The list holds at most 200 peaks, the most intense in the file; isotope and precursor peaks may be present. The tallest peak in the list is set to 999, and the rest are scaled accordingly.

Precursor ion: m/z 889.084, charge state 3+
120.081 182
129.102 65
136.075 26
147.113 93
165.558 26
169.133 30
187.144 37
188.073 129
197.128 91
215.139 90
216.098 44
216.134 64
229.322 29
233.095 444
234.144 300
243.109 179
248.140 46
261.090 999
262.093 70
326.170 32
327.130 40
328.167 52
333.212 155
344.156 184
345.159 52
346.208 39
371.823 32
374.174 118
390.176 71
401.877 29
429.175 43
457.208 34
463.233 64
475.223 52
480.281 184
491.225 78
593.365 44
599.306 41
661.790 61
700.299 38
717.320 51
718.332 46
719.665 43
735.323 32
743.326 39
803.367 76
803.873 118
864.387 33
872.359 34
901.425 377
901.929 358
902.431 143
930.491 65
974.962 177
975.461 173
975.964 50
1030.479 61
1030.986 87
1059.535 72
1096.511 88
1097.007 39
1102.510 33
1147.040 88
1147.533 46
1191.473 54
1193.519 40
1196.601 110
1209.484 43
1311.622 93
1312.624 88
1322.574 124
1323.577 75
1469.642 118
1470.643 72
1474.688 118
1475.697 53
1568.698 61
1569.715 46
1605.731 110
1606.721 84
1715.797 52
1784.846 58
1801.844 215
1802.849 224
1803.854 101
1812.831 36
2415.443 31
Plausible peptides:
#1 MEITNQFPVMYDHESSYIFVSK [99%]
Mods: none; Elemental formula: C121H177N27O37S2; Monoisotopic mass: 2664.2240 Da; Stretches of unproven order: M1-E2, N5-Q6, P8-V9, S15-Y17
Peaks accounted for: 261.09: b2 | 233.10: a2 | 901.43: y15++ | 901.93: y15++ iso1 | 234.14: y2 | 1802.85: y15 iso1 | 1801.84: y15 | 480.28: y4 | 344.16: internal-TNQ | 120.08: F immonium | 243.11: internal-NQ | 974.96: y16++ | 975.46: y16++ iso1 | 333.21: y3 | 902.43: y15++ iso2 | 1469.64: b12 | 803.87: y13++ iso1 | 374.17: b3 | 1474.69: y12 | 1605.73: y13 | 1196.60: y10 | 1803.85: y15 iso2 | 1311.62: y11 | 147.11: y1 | 197.13: internal-PV | 215.14: internal-IT | 1312.62: y11 iso1 | 1030.99: y17-NH3++ iso1 | 1606.72: y13 iso1 | 491.23: internal-TNQF | 803.37: y13++ | 1059.54: y9 | 1470.64: b12 iso1 | 390.18: internal-NQF | 262.09: b2 iso1 | 129.10: y1-H2O | 930.49: y8 | 216.13: y2-H2O | 1030.48: y17-NH3++ | 1475.70: y12 iso1 | 345.16: internal-TNQ iso1 | 475.22: b4 | 328.17: internal-PVM | 717.32: b6 | 975.96: y16++ iso2 | 593.37: y5 | 216.10: internal-TN | 700.30: b6-NH3 | 187.14: internal-IT-CO | 457.21: b4-H2O | 864.39: b7 | 169.13: internal-PV-CO | 136.08: Y immonium

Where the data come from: Proteins were proteolysed with trypsin. MS instrument: Orbitrap Exploris 480 | fragmentation: HCD.